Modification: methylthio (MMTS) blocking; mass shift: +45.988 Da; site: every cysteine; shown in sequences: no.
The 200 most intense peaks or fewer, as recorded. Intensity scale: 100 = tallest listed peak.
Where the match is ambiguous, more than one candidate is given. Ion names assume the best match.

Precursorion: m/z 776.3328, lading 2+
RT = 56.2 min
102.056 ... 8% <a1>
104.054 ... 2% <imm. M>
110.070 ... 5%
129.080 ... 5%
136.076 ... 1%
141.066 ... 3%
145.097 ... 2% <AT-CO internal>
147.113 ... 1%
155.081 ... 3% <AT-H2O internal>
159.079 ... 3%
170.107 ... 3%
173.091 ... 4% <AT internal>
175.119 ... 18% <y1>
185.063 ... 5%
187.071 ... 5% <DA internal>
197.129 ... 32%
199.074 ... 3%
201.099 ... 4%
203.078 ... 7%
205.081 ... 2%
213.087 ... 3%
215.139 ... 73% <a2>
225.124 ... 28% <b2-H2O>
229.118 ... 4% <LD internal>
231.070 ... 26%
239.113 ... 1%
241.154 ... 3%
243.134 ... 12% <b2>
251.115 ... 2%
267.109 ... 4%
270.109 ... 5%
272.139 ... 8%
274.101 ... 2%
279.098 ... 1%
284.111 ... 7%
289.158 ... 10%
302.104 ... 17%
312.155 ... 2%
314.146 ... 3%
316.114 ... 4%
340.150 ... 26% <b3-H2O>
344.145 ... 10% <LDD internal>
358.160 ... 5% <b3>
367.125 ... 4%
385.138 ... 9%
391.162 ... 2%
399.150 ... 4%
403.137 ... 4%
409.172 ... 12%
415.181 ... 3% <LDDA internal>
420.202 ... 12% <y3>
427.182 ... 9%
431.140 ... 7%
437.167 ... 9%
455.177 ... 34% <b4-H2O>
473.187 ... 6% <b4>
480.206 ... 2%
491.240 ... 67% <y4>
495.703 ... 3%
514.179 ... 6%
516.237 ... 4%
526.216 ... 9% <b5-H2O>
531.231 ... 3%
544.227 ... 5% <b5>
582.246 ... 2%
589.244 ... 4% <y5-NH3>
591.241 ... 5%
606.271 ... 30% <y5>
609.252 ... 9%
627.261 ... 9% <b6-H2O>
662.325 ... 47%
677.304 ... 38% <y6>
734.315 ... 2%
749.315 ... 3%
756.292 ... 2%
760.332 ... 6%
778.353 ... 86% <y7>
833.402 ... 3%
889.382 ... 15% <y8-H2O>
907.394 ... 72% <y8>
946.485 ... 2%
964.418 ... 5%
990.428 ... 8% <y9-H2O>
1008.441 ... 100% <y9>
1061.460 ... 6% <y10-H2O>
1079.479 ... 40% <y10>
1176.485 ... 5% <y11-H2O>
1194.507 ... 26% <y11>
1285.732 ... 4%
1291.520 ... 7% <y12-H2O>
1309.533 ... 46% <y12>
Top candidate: ELDDATETADAMNR
Posterior probability: 99%
Alternatives: none
Calculated mass: 1550.6519 Da
Precursor mass error: -0.5 ppm
Explained intensity: 71%
Bonds covered: 11 of 13
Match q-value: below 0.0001
Protein match: Myosin-9 (MYH9, P14105)
Position in protein: 1898-1911
Taxon: Gallus gallus
Observed mass: 1550.651 Da
Stretches of unproven order: E1-L2, M12-N13

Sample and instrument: Organism of origin: Gallus gallus. The sample: strain: specific-pathogen-free White Leghorn; material: spleen; time: 4 days post-infection. The protein sample was treated with trypsin for digestion. For these measurements the instrument was Q Exactive.